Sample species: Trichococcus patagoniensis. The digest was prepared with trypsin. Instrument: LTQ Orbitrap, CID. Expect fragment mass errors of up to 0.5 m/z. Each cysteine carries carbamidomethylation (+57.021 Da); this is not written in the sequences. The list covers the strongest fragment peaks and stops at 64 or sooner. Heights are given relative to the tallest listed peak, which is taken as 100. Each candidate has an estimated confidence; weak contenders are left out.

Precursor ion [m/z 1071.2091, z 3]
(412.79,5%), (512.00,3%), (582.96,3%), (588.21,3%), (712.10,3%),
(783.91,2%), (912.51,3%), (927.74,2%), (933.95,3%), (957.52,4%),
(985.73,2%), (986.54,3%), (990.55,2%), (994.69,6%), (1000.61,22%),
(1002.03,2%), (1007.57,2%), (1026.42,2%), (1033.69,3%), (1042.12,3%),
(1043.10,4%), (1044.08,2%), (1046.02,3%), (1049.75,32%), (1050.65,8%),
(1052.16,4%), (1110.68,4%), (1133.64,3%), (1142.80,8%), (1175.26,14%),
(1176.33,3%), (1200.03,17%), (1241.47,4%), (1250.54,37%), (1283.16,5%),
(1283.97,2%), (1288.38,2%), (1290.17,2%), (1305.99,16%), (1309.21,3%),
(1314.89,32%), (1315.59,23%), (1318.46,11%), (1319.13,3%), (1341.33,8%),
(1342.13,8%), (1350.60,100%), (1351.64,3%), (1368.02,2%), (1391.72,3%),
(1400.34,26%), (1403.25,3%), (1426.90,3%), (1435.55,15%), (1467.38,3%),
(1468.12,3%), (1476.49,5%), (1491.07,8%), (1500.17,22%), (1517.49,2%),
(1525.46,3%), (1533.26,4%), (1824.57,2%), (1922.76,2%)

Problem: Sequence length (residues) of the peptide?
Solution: The peptide has 28 residues.

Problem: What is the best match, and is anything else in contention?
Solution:
1. LVEAVAETDEALM[Oxidation]EKYLDGEEITKEELK	almost certain, 99%

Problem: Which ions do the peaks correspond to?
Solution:
412.79 → b(4)
512.00 → b(5)
582.96 → b(6)
588.21 → y(10)²⁺
712.10 → b(7)
783.91 → y(13)²⁺
912.51 → y(15)²⁺
985.73 → y(16)²⁺
1000.61 → y(26)³⁺
1042.12 → y(17)²⁺
1142.80 → y(19)²⁺
1175.26 → y(10)
1200.03 → y(20)²⁺
1250.54 → y(21)²⁺
1305.99 → y(22)-H2O²⁺
1314.89 → y(22)²⁺
1341.33 → y(23)-H2O²⁺
1350.60 → y(23)²⁺
1400.34 → y(24)²⁺
1435.55 → y(25)²⁺
1467.38 → b(26)-H2O²⁺
1476.49 → b(26)²⁺
1491.07 → y(26)-H2O²⁺
1500.17 → y(26)²⁺
1517.49 → b(14)
1533.26 → b(27)²⁺

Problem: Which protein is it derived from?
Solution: Elongation factor G (fusA, A0A2T5IP98), residues 215 to 242.

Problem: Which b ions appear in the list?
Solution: b4, b5, b6, b7, b14, b26 and b27.

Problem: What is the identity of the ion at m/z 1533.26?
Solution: The ion b(27)²⁺ accounts for m/z 1533.26: the first 27 residues (LVEAVAETDEALMEKYLDGEEITKEEL), charge 2+.

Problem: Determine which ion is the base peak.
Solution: Assignment for m/z 1350.60: y(23)²⁺, i.e. the last 23 residues (AETDEALMEKYLDGEEITKEELK), charge 2+.